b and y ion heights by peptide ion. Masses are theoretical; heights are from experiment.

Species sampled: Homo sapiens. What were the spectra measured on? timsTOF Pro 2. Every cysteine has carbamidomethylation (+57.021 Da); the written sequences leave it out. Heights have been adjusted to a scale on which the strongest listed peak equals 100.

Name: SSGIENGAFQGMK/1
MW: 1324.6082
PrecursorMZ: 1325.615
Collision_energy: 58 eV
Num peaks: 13
335.175 87 y3
474.219 73 b5
610.302 37 y5
645.284 66 b7
716.321 100 b8
738.360 91 y7
852.403 50 y8
863.389 16 b9
981.446 60 y9
991.448 57 b10
1048.469 71 b11
1151.551 73 y11
1179.510 29 b12

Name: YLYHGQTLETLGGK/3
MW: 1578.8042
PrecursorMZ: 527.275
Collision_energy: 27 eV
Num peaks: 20
261.156 42 y3
374.240 14 y4
381.682 51 b6++
432.206 36 b7++
475.287 36 y5
488.748 40 b8++
553.269 40 b9++
570.804 31 y11++
604.330 61 y6
634.298 14 b5
652.336 100 y12++
708.878 49 y13++
717.414 68 y7
762.357 47 b6
818.462 32 y8
863.405 25 b7
946.520 22 y9
976.489 36 b8
1003.542 55 y10
1105.531 39 b9

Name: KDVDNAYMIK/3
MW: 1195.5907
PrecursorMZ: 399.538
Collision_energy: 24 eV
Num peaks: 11
260.197 69 y2
343.198 54 b3
391.237 98 y3
458.225 39 b4
554.301 100 y4
572.267 38 b5
625.338 68 y5
643.305 82 b6
739.381 36 y6
806.368 67 b7
854.408 53 y7

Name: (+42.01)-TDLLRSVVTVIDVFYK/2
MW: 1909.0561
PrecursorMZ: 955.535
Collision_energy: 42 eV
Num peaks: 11
310.176 75 y2
457.245 51 y3
556.313 60 y4
671.340 75 y5
827.462 48 b7
984.540 88 y8
1027.578 40 b9
1126.647 46 b10
1354.758 37 b12
1425.810 100 y12
1453.826 46 b13

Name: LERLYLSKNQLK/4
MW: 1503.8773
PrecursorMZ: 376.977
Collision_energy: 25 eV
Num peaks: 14
315.700 80 y5++
359.216 68 y6++
388.255 34 y3
399.235 100 b3
502.298 69 y4
502.300 40 b8++
512.319 39 b4
559.322 73 b9++
623.351 34 b10++
630.393 48 y5
675.382 89 b5
717.425 28 y6
830.509 37 y7
875.499 46 b7

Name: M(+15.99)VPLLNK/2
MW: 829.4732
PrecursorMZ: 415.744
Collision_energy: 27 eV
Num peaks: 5
261.156 45 y2
344.164 37 b3
374.240 45 y3
487.324 38 y4
584.377 100 y5